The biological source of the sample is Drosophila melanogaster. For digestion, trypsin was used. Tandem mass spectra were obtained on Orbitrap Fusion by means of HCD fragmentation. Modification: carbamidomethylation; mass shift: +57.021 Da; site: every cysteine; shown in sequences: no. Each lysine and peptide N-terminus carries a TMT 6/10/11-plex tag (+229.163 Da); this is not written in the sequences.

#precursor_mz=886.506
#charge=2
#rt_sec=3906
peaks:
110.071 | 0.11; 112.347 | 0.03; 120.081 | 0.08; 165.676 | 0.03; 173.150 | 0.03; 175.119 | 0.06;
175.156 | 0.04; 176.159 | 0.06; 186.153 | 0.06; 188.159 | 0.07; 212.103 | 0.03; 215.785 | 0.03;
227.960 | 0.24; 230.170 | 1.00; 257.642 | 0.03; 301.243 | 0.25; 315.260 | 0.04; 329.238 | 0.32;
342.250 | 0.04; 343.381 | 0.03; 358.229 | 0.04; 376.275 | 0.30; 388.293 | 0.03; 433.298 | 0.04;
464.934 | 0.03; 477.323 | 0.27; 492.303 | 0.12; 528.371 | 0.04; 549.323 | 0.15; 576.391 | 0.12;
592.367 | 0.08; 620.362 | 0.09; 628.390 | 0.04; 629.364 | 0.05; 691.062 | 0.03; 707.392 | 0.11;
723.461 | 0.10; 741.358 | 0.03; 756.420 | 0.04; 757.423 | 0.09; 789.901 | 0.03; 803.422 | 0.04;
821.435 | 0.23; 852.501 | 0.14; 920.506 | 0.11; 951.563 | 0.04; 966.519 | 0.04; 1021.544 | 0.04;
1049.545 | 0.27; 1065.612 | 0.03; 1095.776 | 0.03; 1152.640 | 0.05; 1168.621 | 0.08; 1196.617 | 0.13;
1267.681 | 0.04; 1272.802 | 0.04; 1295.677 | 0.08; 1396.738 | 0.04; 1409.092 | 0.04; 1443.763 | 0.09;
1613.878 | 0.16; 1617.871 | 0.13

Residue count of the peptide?
Peptide length = 12 residues.

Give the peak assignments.
376.275 is y1; 477.323 is y2; 576.391 is y3; 723.461 is y4; 852.501 is y5; 951.563 is y6; 1065.612 is y7; 1152.640 is y8; 1443.763 is y11; 329.238 is b1; 492.303 is b2; 549.323 is b3; 620.362 is b4; 707.392 is b5; 821.435 is b6; 920.506 is b7; 1049.545 is b8; 1196.617 is b9; 1295.677 is b10; 1396.738 is b11; 803.422 is b6-H2O; 301.243 is a1; 592.367 is a4; 1021.544 is a8; 1168.621 is a9; 1267.681 is a10; 120.081 is Imm-F; 230.170 is tag ion

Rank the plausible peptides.
VYGASNVEFVTK (high)

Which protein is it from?
LD31969p (anon-EST:fe1H12, Q7K4M9), residues 263 to 274; the same sequence is also encoded elsewhere (other genes: 1).